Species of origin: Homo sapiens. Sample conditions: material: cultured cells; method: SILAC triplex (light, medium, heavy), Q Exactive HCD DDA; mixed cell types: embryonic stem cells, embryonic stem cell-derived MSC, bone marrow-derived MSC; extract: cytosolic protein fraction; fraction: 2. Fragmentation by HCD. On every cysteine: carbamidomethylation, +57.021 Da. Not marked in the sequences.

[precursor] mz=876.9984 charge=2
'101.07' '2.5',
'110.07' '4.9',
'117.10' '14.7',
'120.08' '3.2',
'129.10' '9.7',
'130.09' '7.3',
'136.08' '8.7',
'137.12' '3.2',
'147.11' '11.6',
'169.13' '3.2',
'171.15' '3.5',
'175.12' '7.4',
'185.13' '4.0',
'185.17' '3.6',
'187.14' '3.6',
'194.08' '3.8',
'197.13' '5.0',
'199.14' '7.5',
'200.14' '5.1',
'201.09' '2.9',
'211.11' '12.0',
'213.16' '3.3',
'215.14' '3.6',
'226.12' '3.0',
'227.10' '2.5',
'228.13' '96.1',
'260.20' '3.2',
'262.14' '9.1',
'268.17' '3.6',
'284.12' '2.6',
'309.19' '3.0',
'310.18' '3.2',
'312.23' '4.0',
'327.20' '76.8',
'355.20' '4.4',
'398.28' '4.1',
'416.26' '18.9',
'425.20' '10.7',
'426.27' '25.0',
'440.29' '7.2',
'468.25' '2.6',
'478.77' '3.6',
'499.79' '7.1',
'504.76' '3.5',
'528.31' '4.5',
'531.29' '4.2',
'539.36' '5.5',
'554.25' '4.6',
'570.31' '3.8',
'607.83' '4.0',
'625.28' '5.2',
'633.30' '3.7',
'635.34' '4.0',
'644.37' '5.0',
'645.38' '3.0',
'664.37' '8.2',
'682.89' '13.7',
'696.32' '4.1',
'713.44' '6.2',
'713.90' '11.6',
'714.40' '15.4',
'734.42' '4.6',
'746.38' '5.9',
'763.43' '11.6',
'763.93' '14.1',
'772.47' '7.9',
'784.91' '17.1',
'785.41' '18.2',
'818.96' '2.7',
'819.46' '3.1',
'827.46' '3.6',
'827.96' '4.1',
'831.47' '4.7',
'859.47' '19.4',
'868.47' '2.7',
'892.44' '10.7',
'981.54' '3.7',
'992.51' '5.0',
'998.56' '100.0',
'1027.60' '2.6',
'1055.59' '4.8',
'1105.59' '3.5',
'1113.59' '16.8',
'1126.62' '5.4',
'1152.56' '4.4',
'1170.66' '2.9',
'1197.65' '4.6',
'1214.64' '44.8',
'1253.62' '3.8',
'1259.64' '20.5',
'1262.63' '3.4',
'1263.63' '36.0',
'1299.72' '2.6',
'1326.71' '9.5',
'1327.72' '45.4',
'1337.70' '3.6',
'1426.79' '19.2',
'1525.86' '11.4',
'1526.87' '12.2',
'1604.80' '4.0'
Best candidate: VQVVITDPEKLDQIR
Posterior probability: 0.99
PTMs: none; Precursor error: +2.3 ppm; Intensity explained: 64%; Protein match: T-complex protein 1 subunit alpha (TCP1, P17987); Position in protein: 250-264
Peaks accounted for:
* 101.07 = immonium Q
* 171.15 = int VV-CO
* 175.12 = y1
* 185.17 = int VI-CO
* 187.14 = int IT-CO
* 197.13 = int IT-H2O
* 199.14 = int VV
* 200.14 = a2
* 211.11 = b2-NH3
* 213.16 = int VI
* 215.14 = int IT
* 227.10 = int PE
* 228.13 = b2
* 309.19 = b3-H2O
* 310.18 = b3-NH3
* 312.23 = int VVI
* 327.20 = b3
* 355.20 = int PEK
* 398.28 = a4
* 416.26 = y3
* 426.27 = b4
* 440.29 = int QVVI
* 499.79 = y8^2
* 531.29 = y4
* 539.36 = b5
* 607.83 = y10^2
* 644.37 = y5
* 664.37 = y11^2
* 713.90 = y12^2
* 714.40 = y12^2 M+1
* 763.43 = y13^2
* 763.93 = y13^2 M+1
* 772.47 = y6
* 818.96 = y14-NH3^2
* 819.46 = y14-NH3^2 M+1
* 827.46 = y14^2
* 827.96 = y14^2 M+1
* 998.56 = y8
* 1113.59 = y9
* 1214.64 = y10
* 1327.72 = y11
* 1426.79 = y12
* 1525.86 = y13
* 1526.87 = y13 M+1